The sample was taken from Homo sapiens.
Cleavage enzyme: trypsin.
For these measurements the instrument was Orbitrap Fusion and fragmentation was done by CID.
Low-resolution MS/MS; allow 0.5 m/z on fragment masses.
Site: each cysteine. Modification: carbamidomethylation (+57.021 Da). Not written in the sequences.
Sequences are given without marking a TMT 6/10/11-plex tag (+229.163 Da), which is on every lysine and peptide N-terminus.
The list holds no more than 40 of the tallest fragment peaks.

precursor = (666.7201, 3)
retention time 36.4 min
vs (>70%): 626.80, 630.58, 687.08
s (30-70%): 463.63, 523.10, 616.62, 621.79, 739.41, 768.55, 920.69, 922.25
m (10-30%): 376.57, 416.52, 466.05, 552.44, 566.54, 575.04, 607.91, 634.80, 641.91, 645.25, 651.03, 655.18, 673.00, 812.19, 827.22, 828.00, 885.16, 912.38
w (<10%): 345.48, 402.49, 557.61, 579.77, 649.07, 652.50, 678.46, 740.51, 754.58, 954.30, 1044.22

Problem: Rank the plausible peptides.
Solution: DKEVNSQLYSK (confident, 99%)

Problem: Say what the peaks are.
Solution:
345.48,b1
376.57,y1
416.52,b3 2+
463.63,y2
466.05,b4 2+
523.10,b5 2+
552.44,y10 3+
557.61,b6-H2O 2+
566.54,b6 2+
621.79,b7-H2O 2+
626.80,y3
630.58,b7 2+
649.07,y9 2+
687.08,b8 2+
739.41,y4
740.51,y4 13C
768.55,b9 2+
812.19,b10 2+